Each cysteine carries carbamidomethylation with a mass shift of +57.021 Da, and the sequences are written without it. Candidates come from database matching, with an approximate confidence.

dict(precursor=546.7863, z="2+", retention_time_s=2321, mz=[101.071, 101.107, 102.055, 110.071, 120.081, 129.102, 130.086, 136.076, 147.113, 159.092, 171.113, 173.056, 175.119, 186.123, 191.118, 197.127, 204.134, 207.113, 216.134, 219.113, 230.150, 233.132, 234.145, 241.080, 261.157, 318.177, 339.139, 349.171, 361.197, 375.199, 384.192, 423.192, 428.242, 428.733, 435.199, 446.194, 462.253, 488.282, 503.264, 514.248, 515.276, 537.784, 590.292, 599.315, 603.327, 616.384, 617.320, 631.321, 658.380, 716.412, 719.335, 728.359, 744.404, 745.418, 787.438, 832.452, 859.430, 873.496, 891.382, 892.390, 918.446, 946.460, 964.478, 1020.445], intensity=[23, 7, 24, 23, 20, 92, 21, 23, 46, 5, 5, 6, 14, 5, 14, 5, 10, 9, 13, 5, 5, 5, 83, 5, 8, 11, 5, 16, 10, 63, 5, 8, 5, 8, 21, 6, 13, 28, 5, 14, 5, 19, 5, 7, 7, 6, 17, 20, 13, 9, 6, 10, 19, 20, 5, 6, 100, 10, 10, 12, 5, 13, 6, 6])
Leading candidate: YRDPVIDSK (99%)
Monoisotopic mass: 1091.5611 Da
Mass error: -2.8 ppm
Taxon: Bacteroides intestinalis
Neutral mass: 1091.558 Da
Peak labels:
- immonium K, 101.107
- y1-H2O, 129.102
- y1-NH3, 130.086
- immonium Y, 136.076
- y1, 147.113
- int. PV, 197.127
- y2-H2O, 216.134
- y2, 234.145
- y3, 349.171
- b3, 435.199
- y4, 462.253
- p-H2O++, 537.784
- a5, 603.327
- b5, 631.321
- y6, 658.380
- a6, 716.412
- b6, 744.404
- b7, 859.430
- b8, 946.460
Probable second peptide in the scan: KTWSSEGDQEIGGGGK (3+), giving y2 204.134, b2 230.150, y3 261.157, y4 318.177, y5 375.199, y6 488.282, b4 503.264, b5 590.292, y7 617.320, b6 719.335, b8 891.382

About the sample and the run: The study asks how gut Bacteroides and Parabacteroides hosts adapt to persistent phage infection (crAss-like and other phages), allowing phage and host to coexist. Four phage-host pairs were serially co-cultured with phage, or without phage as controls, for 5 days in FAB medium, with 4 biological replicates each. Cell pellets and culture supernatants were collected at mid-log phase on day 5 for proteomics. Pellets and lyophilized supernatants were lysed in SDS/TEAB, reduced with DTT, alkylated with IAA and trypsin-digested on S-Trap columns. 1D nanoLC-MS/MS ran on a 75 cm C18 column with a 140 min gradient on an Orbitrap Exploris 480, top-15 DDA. The digestion used trypsin. Fragmentation: HCD; instrument: Orbitrap Exploris 480.